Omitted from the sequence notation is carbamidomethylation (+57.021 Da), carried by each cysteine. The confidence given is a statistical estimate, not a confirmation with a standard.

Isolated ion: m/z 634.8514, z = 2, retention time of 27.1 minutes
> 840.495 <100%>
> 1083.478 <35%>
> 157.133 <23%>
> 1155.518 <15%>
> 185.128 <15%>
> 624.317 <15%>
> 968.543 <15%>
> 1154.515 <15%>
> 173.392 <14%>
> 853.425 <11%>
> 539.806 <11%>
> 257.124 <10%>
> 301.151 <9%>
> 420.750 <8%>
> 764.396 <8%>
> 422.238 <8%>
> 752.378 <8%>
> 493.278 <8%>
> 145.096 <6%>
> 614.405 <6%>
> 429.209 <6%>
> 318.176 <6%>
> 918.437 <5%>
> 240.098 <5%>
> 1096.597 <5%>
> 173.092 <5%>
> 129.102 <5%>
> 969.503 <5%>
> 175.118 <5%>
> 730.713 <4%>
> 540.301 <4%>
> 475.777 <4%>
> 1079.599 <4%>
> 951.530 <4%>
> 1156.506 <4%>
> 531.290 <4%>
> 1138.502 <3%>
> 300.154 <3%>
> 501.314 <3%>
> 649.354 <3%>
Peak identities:
- a2, 145.096
- b2, 173.092
- y1, 175.118
- int(QQ), 257.124
- b3, 301.151
- y7²⁺, 420.750
- b4, 429.209
- y8-H2O²⁺, 475.777
- y4, 501.314
- y9-H2O²⁺, 539.806
- y9-NH3²⁺, 540.301
- y5, 614.405
- y7, 840.495
- y8-NH3, 951.530
- y8, 968.543
Assignment: TAQQPELNIVR (99%)
Mods: none | Calculated mass: 1267.6884 Da | Precursor mass error: -0.2 ppm | Explained intensity: 46% | Protein: Methylmalonyl-CoA mutase large subunit (mutB, A0A0D8FW88) | Protein's organism: Ferrimicrobium acidiphilum | Observed mass: 1267.688 Da | Order not fixed by the main ion series: T1-A2, P5-E6, N8-V10

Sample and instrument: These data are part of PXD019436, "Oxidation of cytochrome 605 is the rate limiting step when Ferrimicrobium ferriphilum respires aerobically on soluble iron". The sample material stems from Ferrimicrobium acidiphilum DSM 19497. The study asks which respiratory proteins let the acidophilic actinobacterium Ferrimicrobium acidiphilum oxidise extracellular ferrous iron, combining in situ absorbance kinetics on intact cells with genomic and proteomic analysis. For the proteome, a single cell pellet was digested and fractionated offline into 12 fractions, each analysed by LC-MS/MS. Recorded for this sample: run type: fraction series; strain: DSM 19497; material: cells; fraction: basic reverse phase fraction 06. Protease for the digest: trypsin. How were the spectra acquired? On Orbitrap Fusion, using HCD.